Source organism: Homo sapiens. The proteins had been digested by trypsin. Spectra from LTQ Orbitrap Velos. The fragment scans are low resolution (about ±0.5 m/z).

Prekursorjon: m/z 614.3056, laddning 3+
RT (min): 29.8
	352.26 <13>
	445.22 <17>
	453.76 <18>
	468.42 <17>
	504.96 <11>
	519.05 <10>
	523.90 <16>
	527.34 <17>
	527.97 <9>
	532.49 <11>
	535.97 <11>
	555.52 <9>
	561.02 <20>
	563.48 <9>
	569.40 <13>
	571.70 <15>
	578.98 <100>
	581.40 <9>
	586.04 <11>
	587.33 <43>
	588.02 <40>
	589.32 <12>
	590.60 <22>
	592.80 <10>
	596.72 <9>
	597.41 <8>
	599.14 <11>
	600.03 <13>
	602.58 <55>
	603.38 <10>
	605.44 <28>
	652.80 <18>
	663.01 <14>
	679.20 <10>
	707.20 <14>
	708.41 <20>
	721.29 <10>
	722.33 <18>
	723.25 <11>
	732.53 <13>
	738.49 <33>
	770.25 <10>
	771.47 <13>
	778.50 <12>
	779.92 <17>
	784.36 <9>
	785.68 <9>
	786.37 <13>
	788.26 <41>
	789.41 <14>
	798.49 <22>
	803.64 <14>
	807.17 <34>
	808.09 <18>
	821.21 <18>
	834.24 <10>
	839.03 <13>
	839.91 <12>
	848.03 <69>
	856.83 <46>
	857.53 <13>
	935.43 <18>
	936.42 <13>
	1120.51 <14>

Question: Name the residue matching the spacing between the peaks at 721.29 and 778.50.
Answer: Subtraction gives 57.21, which matches the residue mass of glycine (G) (57.02).

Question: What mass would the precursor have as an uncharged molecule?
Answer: Subtract 1.00728 from the m/z and multiply the result by 3: 1839.895 Da.

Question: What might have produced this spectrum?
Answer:
* KAAHEALGQFC[Carbamidomethyl]C[Carbamidomethyl]ALHK (confidence 0.99)

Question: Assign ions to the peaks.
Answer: 453.76 = b9^2, 468.42 = y4 or y7^2, 527.34 = b10^2, 532.49 = y8^2, 561.02 = y9^2, 652.80 = y11^2, 721.29 = b7, 778.50 = b8, 788.26 = y6, 789.41 = y6+i, 848.03 = b15^2, 856.83 = y15^2, 935.43 = y7, 936.42 = y7+i, 1120.51 = y9

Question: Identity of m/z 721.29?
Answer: The ion b7 accounts for m/z 721.29: the first 7 residues (KAAHEAL), charge 1+.

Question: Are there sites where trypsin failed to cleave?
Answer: missed=1; after K1.